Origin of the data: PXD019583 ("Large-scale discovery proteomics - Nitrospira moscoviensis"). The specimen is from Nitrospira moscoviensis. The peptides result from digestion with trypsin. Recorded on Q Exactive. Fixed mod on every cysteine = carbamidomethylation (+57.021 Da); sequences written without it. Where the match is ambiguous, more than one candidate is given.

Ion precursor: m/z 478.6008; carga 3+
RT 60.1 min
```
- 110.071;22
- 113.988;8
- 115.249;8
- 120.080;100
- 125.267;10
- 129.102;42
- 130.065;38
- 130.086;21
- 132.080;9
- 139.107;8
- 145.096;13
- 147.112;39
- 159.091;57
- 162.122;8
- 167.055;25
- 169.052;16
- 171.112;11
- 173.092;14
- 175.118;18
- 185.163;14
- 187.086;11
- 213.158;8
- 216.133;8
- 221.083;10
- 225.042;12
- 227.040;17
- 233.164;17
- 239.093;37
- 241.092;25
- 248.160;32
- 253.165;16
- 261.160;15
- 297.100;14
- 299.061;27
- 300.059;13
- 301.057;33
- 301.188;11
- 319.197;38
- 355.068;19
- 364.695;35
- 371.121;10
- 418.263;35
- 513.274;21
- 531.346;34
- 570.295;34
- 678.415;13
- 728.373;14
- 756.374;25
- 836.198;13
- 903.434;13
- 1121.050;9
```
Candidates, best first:
1. LRQDGWFLVATK [0.99]
Modified residues: none; Calculated monoisotopic mass: 1432.7827 Da; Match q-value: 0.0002; Protein match: Putative periplasmic or secreted lipoprotein (NITMOv2_4353, A0A0K2GIN3); Location: 10-21; Organism: Nitrospira moscoviensis; Neutral mass: 1432.781 Da
Peak identities:
* 120.08 = imm(F)
* 129.10 = y(1)-H2O
* 130.09 = y(1)-NH3
* 145.10 = int(AT-CO)
* 147.11 = y(1)
* 159.09 = imm(W)
* 171.11 = int(VA)
* 173.09 = int(AT)
* 185.16 = int(LV-CO)
* 213.16 = int(LV)
* 233.16 = int(FL-CO)
* 248.16 = y(2)
* 253.17 = b(2)-NH3
* 261.16 = int(FL)
* 301.19 = y(3)-H2O
* 319.20 = y(3)
* 418.26 = y(4)
* 513.27 = b(4)
* 531.35 = y(5)
* 570.30 = b(5)
* 678.42 = y(6)
* 756.37 = b(6)
* 903.43 = b(7)